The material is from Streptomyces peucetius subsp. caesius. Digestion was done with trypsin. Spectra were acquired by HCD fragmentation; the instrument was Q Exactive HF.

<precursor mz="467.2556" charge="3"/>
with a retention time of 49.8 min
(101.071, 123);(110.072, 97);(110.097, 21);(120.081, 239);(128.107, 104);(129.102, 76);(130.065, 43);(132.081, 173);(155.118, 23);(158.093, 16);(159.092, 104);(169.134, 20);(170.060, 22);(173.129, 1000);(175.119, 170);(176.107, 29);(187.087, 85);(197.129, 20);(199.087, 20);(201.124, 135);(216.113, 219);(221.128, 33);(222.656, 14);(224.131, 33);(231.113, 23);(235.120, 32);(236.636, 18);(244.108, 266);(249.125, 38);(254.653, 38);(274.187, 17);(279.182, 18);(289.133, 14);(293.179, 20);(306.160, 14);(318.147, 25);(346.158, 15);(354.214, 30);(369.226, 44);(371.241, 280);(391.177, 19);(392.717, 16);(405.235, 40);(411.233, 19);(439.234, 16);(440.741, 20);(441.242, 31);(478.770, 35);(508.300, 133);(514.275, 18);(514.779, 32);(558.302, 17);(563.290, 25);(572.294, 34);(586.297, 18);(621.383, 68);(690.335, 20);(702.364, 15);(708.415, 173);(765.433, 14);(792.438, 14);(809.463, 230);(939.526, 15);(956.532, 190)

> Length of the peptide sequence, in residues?
It has 12 residues.

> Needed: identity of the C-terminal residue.
Arginine [R].

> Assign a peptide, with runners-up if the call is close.
TVGWFTSLHPVR, firm, 99%

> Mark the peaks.
imm H (110.072), imm F (120.081), y1-NH3 (158.093), imm W (159.092), internal-PV-CO (169.134), a2 (173.129), y1 (175.119), internal-PV (197.129), b2 (201.124), internal-GW-CO (216.113), internal-FT-CO (221.128), internal-FT-H2O (231.113), internal-HP (235.120), internal-GW (244.108), internal-FT (249.125), y4^2 (254.653), y2 (274.187), y3-NH3 (354.214), y3 (371.241), internal-GWF (391.177), y7^2 (405.235), internal-TSLH (439.234), y8^2 (478.770), y4 (508.300), y9-NH3^2 (563.290), y5 (621.383), y6 (708.415), y7-NH3 (792.438), y7 (809.463), y8 (956.532)

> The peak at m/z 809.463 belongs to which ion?
The ion observed at m/z 809.463 is y7. It represents the last 7 residues (TSLHPVR), charge 1+.

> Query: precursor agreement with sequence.
The calculated m/z is 467.2542, so the error is +3.0 ppm.

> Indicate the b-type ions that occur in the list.
b2.

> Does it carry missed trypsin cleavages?
Missed cleavages: none.